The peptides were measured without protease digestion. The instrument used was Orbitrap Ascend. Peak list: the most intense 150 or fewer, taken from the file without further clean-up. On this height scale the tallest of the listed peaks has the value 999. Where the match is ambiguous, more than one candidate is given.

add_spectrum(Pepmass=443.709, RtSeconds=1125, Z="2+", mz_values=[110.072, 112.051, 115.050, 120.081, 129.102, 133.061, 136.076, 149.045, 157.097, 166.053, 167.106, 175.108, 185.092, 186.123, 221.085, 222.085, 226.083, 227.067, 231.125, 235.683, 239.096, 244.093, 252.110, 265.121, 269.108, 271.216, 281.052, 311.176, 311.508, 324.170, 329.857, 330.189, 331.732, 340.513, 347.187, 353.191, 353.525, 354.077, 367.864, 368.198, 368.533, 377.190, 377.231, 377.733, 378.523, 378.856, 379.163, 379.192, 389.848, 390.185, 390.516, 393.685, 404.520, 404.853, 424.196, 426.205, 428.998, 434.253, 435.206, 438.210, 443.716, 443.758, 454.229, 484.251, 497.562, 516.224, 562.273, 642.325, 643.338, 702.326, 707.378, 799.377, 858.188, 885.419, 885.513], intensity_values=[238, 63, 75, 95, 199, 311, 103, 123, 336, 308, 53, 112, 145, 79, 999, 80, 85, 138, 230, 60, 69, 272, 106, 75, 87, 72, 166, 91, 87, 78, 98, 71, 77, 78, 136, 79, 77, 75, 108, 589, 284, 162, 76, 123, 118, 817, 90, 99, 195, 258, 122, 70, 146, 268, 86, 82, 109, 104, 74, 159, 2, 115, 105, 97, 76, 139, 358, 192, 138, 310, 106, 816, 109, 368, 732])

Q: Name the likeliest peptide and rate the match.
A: SPSVHNVM[+15.9949] (almost certain)

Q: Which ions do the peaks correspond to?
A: 799.377 (y7); 157.097 (a2); 702.326 (y6); 166.053 (y1); 110.072 (imm. H); 185.092 (b2); 516.224 (y4); 379.163 (y3); 265.121 (y2)

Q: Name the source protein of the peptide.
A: Mucin-4 (MUC4, Q99102), residues 104 to 111.

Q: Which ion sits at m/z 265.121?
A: The peak at m/z 265.121 is the ion y2, which here means the last 2 residues (VM), charge 1+.

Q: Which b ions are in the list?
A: b2.